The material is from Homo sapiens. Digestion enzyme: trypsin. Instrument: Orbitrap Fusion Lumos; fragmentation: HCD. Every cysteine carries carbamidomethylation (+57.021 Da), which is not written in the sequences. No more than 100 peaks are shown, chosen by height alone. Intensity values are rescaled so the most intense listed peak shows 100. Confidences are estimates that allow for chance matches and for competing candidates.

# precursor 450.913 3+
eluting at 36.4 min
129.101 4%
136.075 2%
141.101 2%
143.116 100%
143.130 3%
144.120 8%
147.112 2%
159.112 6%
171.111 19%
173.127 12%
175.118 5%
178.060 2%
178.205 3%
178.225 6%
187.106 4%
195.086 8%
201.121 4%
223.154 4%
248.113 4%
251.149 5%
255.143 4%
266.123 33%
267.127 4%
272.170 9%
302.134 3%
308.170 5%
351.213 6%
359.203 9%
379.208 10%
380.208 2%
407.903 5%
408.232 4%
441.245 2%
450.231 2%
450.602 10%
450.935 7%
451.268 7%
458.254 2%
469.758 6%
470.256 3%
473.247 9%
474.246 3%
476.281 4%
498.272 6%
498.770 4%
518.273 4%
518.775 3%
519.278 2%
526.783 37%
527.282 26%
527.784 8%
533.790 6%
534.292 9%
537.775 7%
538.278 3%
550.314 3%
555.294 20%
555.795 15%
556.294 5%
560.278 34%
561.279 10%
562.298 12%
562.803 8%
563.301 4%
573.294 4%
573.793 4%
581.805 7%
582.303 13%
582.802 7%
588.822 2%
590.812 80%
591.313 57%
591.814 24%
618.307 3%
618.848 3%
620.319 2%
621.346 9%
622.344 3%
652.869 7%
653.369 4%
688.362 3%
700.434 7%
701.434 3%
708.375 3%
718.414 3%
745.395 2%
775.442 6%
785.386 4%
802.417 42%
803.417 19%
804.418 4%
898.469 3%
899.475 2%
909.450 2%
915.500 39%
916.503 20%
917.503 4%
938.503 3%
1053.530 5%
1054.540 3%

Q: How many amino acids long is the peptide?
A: It contains 12 residues.

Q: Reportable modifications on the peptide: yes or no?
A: Yes. The peptide carries the following: a diglycine remnant of ubiquitin on K7.

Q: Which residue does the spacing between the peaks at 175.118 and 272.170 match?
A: Gap of 97.052 observed, consistent with residue mass 97.053 for proline (P).

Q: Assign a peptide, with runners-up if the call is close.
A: GLAGHLK[GG]SNSPR, 99%

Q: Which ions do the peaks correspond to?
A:
mz,ion
143.116,a2
144.120,a2 M+1
171.111,b2
175.118,y1
195.086,internal GH
223.154,internal HL-CO
251.149,internal HL
255.143,y2-NH3
266.123,internal AGH
267.127,internal AGH M+1
272.170,y2
308.170,internal GHL
359.203,y3
379.208,internal LAGH
380.208,internal LAGH M+1
458.254,y7++
473.247,y4
474.246,y4 M+1
518.273,y8-NH3++
518.775,y8-NH3++ M+1
519.278,y8-NH3++ M+2
526.783,y8++
527.282,y8++ M+1
527.784,y8++ M+2
555.294,y9++
555.795,y9++ M+1
556.294,y9++ M+2
560.278,y5
561.279,y5 M+1
581.805,y10-H2O++
582.303,y10-NH3++
582.802,y10-NH3++ M+1
590.812,y10++
591.313,y10++ M+1
591.814,y10++ M+2
785.386,y6-NH3
802.417,y6
803.417,y6 M+1
804.418,y6 M+2
898.469,y7-NH3
899.475,y7-NH3 M+1
915.500,y7
916.503,y7 M+1
917.503,y7 M+2

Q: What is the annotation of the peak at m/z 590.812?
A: The identity of the m/z 590.812 peak is y10++: the last 10 residues (AGHLKSNSPR), charge 2+.

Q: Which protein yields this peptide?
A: Stalled ribosome sensor GCN1 (GCN1, Q92616), residues 302 to 313.

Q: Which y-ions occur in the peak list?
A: y1, y2, y3, y4, y5, y6, y7, y8, y9 and y10.